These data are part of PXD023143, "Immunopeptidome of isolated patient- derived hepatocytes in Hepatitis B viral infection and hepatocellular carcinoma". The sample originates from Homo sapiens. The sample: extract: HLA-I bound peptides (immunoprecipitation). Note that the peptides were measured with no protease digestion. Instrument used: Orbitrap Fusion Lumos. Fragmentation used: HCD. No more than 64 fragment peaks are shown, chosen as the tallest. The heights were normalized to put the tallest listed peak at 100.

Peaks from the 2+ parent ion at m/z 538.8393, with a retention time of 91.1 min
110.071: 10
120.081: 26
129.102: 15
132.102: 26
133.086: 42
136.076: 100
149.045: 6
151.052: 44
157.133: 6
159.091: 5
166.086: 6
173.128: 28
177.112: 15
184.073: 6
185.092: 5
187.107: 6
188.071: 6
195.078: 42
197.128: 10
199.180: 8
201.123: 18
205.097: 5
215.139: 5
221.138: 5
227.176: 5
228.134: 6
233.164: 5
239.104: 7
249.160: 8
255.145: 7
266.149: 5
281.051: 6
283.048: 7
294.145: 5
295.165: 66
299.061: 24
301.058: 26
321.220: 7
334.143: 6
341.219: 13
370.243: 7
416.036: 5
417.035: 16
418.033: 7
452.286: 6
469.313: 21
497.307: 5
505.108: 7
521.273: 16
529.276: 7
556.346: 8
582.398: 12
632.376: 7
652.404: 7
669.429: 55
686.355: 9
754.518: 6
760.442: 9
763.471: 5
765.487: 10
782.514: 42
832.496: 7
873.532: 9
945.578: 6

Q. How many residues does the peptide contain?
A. Residue count: 9.

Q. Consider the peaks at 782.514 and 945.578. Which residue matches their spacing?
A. Between the peaks lies a gap of 163.064, matching tyrosine (Y), for which the residue mass is 163.063.

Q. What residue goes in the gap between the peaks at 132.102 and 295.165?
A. The match is tyrosine (Y): gap 163.063, residue mass 163.063.

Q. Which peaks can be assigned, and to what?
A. Y immonium = 136.08; y2+ = 295.17; b6+ = 669.43; b7+ = 782.51; a2+ = 173.13; y1+ = 132.10; internal-LLKN = 469.31; b2+ = 201.12; internal-NLI = 341.22; b7-NH3+ = 765.49; b5+ = 556.35; b6-NH3+ = 652.40; b8+ = 945.58; a7+ = 754.52; y6+ = 763.47

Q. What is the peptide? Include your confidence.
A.
1) SLLKNLIYL, probability 0.98

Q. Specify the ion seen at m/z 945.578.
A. The peak at m/z 945.578 comes from b8+, that is, the first 8 residues (SLLKNLIY), charge 1+.

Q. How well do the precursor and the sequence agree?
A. A theoretical m/z of 538.8393 puts the error at -0.1 ppm.